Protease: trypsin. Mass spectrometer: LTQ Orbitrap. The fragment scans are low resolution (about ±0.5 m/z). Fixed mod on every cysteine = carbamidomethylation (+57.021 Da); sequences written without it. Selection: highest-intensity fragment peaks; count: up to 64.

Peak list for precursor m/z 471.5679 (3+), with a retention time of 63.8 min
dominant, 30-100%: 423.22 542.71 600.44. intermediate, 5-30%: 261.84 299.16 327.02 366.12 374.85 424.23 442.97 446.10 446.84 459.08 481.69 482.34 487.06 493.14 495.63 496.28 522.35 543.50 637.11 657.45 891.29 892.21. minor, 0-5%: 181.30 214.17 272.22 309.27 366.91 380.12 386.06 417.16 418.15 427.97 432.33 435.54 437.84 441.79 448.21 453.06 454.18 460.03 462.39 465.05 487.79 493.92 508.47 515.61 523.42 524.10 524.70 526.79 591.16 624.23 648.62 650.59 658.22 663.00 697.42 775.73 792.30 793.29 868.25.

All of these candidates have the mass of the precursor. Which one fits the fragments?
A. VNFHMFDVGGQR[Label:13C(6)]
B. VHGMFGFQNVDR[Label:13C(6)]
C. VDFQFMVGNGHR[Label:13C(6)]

The answer is A. For the b and y ions, the match counts are 15 for A, 4 for B and 5 for C.

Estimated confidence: 0.99
Fragment annotation: 214.17 -> b2, 366.12 -> y3, 423.22 -> y4, 424.23 -> y4 iso1, 446.10 -> b7(2+), 487.06 -> b8-18(2+) or b8-17(2+), 495.63 -> b8(2+), 522.35 -> y5, 523.42 -> y5 iso1, 526.79 -> y9(2+), 600.44 -> y10(2+), 637.11 -> y6, 657.45 -> y11(2+), 891.29 -> b7, 892.21 -> b7 iso1